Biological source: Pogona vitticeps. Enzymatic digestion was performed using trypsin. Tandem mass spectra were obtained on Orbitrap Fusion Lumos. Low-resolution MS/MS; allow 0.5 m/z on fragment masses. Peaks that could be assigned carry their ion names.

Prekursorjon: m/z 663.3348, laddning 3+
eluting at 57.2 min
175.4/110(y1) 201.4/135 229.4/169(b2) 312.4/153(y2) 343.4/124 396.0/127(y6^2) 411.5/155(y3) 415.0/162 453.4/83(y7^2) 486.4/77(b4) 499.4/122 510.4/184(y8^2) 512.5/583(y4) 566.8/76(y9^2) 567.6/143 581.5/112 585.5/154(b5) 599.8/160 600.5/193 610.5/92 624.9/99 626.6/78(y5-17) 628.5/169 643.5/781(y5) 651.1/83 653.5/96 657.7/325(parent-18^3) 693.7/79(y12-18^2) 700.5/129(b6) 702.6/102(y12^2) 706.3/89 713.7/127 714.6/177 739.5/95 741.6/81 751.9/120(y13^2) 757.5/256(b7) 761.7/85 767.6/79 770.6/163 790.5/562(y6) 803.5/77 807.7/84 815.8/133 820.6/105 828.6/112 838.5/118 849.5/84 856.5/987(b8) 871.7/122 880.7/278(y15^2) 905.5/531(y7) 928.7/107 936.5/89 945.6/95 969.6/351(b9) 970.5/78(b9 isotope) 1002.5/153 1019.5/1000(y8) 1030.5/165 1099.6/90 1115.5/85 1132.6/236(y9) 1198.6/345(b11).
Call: VEEKVDGVINDFMTVHR 0.99
Modified residues: none | Formula: C86H138N24O28S | Precursor error: -0.4 ppm | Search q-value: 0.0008 | Protein match: Phospholipase A2 inhibitor alpha-like protein (LOC110083680, A0A6J0UB20) | Species: Pogona vitticeps | Observed mass: 1986.983 Da